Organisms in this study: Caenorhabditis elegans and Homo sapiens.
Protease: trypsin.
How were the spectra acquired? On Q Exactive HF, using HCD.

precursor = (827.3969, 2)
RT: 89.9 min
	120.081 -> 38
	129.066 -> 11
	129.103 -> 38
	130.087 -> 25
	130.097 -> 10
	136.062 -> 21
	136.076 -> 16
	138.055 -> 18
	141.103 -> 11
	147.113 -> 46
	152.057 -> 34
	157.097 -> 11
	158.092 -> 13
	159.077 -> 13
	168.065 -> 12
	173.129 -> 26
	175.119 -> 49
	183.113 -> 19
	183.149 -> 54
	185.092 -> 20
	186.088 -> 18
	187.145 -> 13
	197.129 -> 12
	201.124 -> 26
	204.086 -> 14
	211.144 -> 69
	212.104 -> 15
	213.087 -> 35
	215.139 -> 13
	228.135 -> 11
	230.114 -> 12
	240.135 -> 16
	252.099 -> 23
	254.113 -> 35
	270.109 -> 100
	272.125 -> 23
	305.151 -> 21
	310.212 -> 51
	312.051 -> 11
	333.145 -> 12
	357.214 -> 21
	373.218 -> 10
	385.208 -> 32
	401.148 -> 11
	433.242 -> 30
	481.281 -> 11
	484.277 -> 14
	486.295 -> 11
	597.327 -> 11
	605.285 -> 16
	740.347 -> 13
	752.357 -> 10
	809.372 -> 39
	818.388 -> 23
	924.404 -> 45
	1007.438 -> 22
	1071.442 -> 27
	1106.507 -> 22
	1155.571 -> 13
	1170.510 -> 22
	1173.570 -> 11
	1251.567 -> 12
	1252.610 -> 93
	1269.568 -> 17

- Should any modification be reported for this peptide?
  Yes - oxidation on M7 and deamidation on N8.

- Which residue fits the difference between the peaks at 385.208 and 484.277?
  Gap 99.069: valine (V), residue mass 99.068.

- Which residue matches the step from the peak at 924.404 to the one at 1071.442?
  The spacing comes out at 147.038. That corresponds to methionine (M) with oxidation, residue mass 147.035.

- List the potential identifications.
  SSPLVVM(ox)N(deam)GFGDGTQK
Conf.: high
Runners-up: n/a

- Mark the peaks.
  120.081 is immonium F, 129.103 is y1-18, 130.087 is y1-17, 147.113 is y1, 254.113 is b3-18, 272.125 is b3, 310.212 is internal-PLV, 357.214 is a4, 385.208 is b4, 433.242 is y4, 484.277 is b5, 605.285 is y6, 740.347 is y14^2, 752.357 is y7, 809.372 is y8, 818.388 is prec-18^2, 924.404 is y9, 1007.438 is y10-64, 1071.442 is y10, 1106.507 is b11, 1170.510 is y11, 1251.567 is y12-18, 1269.568 is y12

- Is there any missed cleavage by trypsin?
  None.

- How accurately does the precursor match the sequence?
  The m/z should be 827.3931 in theory, so the error is +4.6 ppm.

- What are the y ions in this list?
  y1, y4, y6, y7, y8, y9, y10, y11, y12 and y14.

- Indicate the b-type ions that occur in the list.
  b3, b4, b5 and b11.